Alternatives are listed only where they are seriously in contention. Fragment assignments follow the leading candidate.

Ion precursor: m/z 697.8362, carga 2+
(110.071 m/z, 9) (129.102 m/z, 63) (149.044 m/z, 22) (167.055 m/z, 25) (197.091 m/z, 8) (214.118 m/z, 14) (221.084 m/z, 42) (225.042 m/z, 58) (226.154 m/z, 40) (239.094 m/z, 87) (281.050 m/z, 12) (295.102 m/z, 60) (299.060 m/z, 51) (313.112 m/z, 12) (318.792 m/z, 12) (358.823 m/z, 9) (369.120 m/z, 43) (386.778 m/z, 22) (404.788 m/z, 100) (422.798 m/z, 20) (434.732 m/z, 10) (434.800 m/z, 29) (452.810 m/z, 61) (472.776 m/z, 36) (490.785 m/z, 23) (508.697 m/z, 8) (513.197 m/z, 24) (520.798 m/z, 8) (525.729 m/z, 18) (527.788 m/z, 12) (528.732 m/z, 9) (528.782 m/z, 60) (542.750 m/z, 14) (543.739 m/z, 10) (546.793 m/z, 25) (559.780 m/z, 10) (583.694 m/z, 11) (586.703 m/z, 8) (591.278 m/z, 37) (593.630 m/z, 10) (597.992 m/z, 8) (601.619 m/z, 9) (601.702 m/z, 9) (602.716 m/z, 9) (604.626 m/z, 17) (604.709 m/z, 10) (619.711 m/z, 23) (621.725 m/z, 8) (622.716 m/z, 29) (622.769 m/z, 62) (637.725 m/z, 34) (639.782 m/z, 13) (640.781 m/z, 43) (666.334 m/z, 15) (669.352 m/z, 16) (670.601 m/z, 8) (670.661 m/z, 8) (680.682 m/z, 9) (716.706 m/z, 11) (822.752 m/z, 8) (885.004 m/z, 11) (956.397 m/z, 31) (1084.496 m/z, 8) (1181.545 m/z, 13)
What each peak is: [(513.197, "y4"), (956.397, "y8"), (1084.496, "y9"), (542.750, "y9++"), (1181.545, "y10"), (591.278, "y10++"), (214.118, "b2"), (639.782, "y11-NH3++"), (197.091, "b2-NH3")]
Call: VNPKGEEKPSM[Oxidation]Y
How sure: strong, 90%
Monoisotopic mass: 1393.6548 Da
Explained intensity: 10%
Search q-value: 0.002
Source protein: Proteasome activator complex subunit 2 (PSME2, Q9UL46)
Location: 228-239
Observed mass: 1393.658 Da
Residues the ladder does not order: V1-N2, G5-K8, P9-Y12

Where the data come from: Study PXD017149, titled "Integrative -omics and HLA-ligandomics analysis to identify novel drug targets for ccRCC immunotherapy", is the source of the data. Sampled organism(s): Homo sapiens. Conditions of this sample: material: tumor tissue; clinical group: clear cell renal cell carcinoma; extract: HLA class II peptides (Tü39 and L243 immunoprecipitation). No protease was added before measurement. How were the spectra acquired? On LTQ Orbitrap, using HCD.